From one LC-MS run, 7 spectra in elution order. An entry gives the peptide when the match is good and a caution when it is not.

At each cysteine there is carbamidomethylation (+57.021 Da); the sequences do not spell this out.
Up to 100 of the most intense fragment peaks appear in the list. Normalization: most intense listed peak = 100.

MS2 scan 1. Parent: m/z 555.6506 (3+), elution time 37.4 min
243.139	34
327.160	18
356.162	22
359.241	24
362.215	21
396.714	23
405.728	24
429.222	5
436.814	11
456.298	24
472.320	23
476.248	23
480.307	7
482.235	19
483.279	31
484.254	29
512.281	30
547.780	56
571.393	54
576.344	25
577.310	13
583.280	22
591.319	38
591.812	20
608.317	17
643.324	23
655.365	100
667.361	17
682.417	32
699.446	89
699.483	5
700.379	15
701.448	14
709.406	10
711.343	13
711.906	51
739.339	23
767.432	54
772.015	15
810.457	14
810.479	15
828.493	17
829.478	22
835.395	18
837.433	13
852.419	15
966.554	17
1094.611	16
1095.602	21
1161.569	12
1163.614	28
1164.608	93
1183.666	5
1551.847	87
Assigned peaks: {"359.241": "y3 +LAR", "472.320": "y4 +I", "571.393": "y5 +V", "699.446": "y6 +Q", "828.493": "y7 +E", "483.279": "y8++ +H", "1094.611": "y9 +E", "591.319": "y10++ +S", "655.365": "y11++ +K", "711.906": "y12++ +L", "1551.847": "y13 +E", "243.139": "b2 +IE", "700.379": "b6", "837.433": "b7 +H", "547.780": "b9++ +EQ", "682.417": "y6-NH3", "810.479": "y7-H2O", "1163.614": "y10-H2O", "1164.608": "y10-NH3", "767.432": "y13-H2O++", "482.235": "internal KSEH"}
Rank 1: IELKSEHEQVILAR
Assignment confidence: very strong, 99%
Modified residues: none
Monoisotopic mass: 1663.9257 Da
Mass error: +2.6 ppm
Cleavages seen: 11 of 13
Source protein: Ribonuclease Y (rny, A5FNQ7)
Peptide ends: one end was not made by the enzyme

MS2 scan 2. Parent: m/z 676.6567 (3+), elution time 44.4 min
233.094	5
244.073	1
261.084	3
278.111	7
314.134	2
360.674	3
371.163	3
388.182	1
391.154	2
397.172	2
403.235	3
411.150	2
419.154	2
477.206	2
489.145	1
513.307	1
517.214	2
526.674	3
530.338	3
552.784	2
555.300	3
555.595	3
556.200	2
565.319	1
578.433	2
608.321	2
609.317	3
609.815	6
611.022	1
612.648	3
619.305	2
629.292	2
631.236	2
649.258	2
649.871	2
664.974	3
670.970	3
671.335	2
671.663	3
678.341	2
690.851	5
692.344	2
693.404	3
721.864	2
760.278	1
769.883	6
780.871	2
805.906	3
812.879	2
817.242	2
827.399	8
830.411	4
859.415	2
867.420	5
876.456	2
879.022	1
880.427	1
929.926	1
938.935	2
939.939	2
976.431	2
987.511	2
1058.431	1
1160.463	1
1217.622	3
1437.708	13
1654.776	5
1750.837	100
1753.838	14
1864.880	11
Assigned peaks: {"530.338": "y4", "693.404": "y5 +Y", "1217.622": "y10", "609.317": "y10++", "690.851": "y11++ +Y", "1437.708": "y12 +G", "769.883": "y13++ +T", "827.399": "y14++ +D", "1750.837": "y15 +P", "1864.880": "y16 +N", "278.111": "b2 +YN", "513.307": "y4-NH3", "867.420": "y15-NH3++", "261.084": "b2-NH3", "631.236": "b6-NH3", "670.970": "precursor-NH3+++", "314.134": "internal PDT", "397.172": "internal LN[-17.0265]GE"}
Rank 1: YNPDTGYLN[-17.0265]GEQYNIRK
Assignment confidence: weak, 45%
Other contenders: YNPDTGYLNGEQ[-17.0265]YNIRK (very weak, 25%)
Too few site-determining ions to place the modification firmly.

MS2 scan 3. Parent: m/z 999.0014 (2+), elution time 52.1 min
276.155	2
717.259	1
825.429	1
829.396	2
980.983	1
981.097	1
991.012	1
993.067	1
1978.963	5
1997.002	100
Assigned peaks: {"276.155": "y2 +EK", "825.429": "y7", "829.396": "b7", "1997.002": "precursor"}
Rank 1: YANNTHKIETSITTFEK
Assignment confidence: weak, 60%

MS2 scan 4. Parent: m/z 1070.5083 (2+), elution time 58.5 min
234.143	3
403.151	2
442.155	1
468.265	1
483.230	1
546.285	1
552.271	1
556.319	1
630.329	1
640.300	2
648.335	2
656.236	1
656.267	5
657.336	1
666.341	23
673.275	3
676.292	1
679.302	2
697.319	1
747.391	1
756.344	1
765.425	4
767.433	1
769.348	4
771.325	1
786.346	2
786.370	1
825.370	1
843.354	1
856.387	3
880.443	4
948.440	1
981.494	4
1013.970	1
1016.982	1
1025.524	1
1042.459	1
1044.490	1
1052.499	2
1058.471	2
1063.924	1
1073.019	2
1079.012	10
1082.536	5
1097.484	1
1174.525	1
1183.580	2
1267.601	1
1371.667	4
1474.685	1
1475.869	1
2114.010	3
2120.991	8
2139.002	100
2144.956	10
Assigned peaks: {"234.143": "y2 +SK", "666.341": "y6", "765.425": "y7 +V", "880.443": "y8 +D", "981.494": "y9 +T", "1082.536": "y10 +T", "1183.580": "y11 +T", "1371.667": "y13 +ST", "403.151": "b4", "769.348": "b8", "1058.471": "b11 +STT", "552.271": "y5-NH3", "648.335": "y6-H2O", "747.391": "y7-H2O", "1267.601": "y12-NH3", "442.155": "b5-H2O"}
Rank 1: TDADGN[-17.0265]VISTTTTDVPTSFSK
Assignment confidence: very weak, 30%

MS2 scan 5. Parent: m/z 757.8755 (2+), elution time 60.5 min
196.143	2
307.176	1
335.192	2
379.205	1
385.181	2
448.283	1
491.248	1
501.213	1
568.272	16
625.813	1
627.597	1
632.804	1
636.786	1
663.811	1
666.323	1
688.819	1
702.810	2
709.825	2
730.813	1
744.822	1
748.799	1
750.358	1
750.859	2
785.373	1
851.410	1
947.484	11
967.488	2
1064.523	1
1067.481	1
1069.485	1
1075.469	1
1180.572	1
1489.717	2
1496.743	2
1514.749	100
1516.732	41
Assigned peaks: {"335.192": "y3 +TSK", "448.283": "y4 +I", "947.484": "y8", "568.272": "b5", "851.410": "b7 +PW", "1067.481": "b9 +TD", "1180.572": "b10 +I", "307.176": "b3-H2O", "1514.749": "precursor"}
Rank 1: QLT[-18.0106]QDPWTDITSK
Assignment confidence: very weak, 35%

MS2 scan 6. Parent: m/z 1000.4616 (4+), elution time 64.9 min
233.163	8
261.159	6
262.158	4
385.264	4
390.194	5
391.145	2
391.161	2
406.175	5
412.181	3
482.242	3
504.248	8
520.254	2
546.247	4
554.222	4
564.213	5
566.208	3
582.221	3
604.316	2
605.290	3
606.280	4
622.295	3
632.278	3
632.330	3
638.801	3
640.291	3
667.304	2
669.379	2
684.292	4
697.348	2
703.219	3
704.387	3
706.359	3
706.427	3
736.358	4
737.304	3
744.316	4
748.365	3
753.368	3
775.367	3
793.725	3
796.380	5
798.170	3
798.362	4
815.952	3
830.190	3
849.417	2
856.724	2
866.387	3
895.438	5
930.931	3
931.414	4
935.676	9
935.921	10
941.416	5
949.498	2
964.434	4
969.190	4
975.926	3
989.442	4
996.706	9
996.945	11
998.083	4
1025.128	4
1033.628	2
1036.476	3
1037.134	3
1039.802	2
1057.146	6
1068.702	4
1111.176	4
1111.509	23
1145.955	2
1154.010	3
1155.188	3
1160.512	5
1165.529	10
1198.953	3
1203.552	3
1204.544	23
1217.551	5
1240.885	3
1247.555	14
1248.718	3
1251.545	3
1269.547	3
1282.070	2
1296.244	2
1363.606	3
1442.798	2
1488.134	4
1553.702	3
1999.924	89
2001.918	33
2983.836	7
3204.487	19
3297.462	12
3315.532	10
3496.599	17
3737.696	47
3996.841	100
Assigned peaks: nothing assigned
Rank 1: unknown

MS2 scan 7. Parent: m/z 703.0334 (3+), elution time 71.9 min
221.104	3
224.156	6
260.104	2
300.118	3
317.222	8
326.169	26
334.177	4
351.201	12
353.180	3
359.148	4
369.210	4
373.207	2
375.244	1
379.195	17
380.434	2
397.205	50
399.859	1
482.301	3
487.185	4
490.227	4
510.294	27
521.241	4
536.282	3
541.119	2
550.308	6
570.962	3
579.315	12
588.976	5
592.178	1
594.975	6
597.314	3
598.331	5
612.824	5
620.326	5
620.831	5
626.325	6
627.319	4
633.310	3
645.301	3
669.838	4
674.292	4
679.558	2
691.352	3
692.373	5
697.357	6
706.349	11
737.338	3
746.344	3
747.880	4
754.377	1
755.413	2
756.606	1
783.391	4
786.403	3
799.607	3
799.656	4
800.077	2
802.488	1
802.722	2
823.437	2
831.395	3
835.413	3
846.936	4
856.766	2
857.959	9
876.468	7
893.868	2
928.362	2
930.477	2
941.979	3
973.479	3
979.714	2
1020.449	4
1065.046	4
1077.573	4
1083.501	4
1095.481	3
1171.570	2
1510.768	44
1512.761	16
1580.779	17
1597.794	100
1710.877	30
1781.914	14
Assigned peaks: {"317.222": "y3 +IGK", "626.325": "y6 +DHG", "876.468": "y8 +HI", "620.326": "y11++ +YVT", "706.349": "y13++ +GD", "1510.768": "y14 +V", "1597.794": "y15 +S", "1710.877": "y16 +L", "1781.914": "y17 +A", "941.979": "y18++ +T", "326.169": "b3 +[-18.0106]-ELT", "397.205": "b4 +A", "510.294": "b5 +L", "597.314": "b6 +S", "1580.779": "y15-NH3", "846.936": "y16-H2O++", "379.195": "b4-H2O", "579.315": "b6-H2O", "369.210": "a4", "697.357": "precursor-NH3+++", "373.207": "internal TALS", "620.831": "y11++ 13C"}
Rank 1: [-18.0106]-ELTALSVGDYVTHIDHGIGK
Assignment confidence: moderate, 75%

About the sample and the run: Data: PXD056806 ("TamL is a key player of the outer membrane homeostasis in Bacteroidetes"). The biological material was derived from Flavobacterium johnsoniae. Protease: trypsin. MS used: timsTOF Pro.